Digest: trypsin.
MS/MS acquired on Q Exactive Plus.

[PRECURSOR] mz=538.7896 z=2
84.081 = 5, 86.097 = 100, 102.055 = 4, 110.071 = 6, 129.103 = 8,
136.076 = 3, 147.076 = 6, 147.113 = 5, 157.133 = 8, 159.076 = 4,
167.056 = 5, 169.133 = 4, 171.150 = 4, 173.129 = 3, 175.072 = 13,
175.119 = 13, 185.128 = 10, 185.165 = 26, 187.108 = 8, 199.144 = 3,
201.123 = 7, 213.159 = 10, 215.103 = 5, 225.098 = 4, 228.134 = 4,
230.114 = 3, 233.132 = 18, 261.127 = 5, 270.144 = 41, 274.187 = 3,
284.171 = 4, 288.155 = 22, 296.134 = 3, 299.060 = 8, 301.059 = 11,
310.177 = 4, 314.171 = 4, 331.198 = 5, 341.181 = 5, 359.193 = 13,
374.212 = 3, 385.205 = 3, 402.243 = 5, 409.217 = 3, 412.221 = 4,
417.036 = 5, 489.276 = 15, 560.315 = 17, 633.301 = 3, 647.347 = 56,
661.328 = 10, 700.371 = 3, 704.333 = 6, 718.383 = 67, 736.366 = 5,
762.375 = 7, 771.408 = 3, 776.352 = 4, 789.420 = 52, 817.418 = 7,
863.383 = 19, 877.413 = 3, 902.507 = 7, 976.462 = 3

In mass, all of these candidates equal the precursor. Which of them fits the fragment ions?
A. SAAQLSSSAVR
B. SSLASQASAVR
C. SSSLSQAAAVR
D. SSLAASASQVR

Pick D, SSLAASASQVR. Series b and y, matched ions: 4 for A, 8 for B, 5 for C and 12 for D.

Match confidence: 0.99
Ion assignments: 86.10 (Imm-L/I) | 147.08 (a2+) | 157.13 (int. LA-CO) | 159.08 (int. AS) | 173.13 (int. SL-CO) | 175.07 (b2+) | 175.12 (y1+) | 185.13 (int. LA) | 201.12 (int. SL) | 228.13 (int. QV) | 230.11 (int. AAS) | 270.14 (b3-H2O+) | 274.19 (y2+) | 288.16 (b3+) | 331.20 (a4+) | 341.18 (b4-H2O+) | 359.19 (b4+) | 402.24 (y3+) | 412.22 (b5-H2O+) | 489.28 (y4+) | 560.32 (y5+) | 647.35 (y6+) | 700.37 (y7-H2O+) | 718.38 (y7+) | 771.41 (y8-H2O+) | 789.42 (y8+) | 902.51 (y9+)
Apparently also in the isolation window: M[Oxidation]ILAGYEHK, 2+, precursor 539.27. Ions: 147.11 (y1+) | 261.13 (b2+) | 284.17 (y2+) | 374.21 (b3+) | 633.30 (y5+) | 704.33 (y6+) | 817.42 (y7+)